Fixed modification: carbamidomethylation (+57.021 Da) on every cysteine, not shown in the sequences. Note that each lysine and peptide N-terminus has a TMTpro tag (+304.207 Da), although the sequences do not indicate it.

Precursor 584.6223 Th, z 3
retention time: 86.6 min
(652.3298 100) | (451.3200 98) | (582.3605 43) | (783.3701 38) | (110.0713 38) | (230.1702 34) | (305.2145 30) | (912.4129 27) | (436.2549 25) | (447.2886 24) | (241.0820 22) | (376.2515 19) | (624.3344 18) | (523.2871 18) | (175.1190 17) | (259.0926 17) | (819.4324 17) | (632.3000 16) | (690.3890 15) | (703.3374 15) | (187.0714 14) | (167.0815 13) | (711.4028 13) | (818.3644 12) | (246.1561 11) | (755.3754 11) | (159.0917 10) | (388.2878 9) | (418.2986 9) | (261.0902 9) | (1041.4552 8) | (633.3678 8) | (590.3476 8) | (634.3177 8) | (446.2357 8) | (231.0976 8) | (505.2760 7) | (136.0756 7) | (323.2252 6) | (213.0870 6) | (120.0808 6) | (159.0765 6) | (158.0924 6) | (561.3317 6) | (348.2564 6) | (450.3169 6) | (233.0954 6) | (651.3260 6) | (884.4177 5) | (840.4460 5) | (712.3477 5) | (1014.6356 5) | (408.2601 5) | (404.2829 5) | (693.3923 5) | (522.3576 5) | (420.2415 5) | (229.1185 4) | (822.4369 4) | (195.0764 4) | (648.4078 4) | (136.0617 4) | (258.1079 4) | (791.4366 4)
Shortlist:
#1 MSEMEEEMK | 0.99
Molecular formula: C60[13C]14H124N12[15N]4O25S3
Theoretical neutral mass: 1750.8437 Da
Cleavages seen: 8 of 8
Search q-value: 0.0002
Protein: Protein phosphatase 1 regulatory subunit 12B (PPP1R12B, O60237)
Residues: 946-954
Neutral mass: 1750.845 Da
What each peak is:
231.0976  EE-CO internal
233.0954  EM-CO internal
241.0820  EE-H2O internal
259.0926  EE internal
261.0902  EM internal
305.2145  cleaved tag
408.2601  a1+
436.2549  b1+
451.3200  y1+
505.2760  b2-H2O+
523.2871  b2+
582.3605  y2+
624.3344  a3+
634.3177  b3-H2O+
652.3298  b3+
693.3923  y3-H2O+
711.4028  y3+
755.3754  a4+
783.3701  b4+
822.4369  y4-H2O+
840.4460  y4+
884.4177  a5+
912.4129  b5+
1041.4552  b6+
Looks chimeric with: AAWGELDAGEAEAR, 3+, precursor 583.96. Ions: y1+ 175.1190, y2+ 246.1561, y4+ 446.2357, b2+ 447.2886, y6+ 632.3000, b3+ 633.3678, b4+ 690.3890, y7+ 703.3374, y8+ 818.3644, b5+ 819.4324

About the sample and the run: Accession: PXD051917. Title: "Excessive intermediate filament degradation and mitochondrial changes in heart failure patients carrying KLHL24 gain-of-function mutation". The origin of the sample is Homo sapiens. Proteolysis: trypsin. Instrument and fragmentation method: Orbitrap Exploris 480, HCD.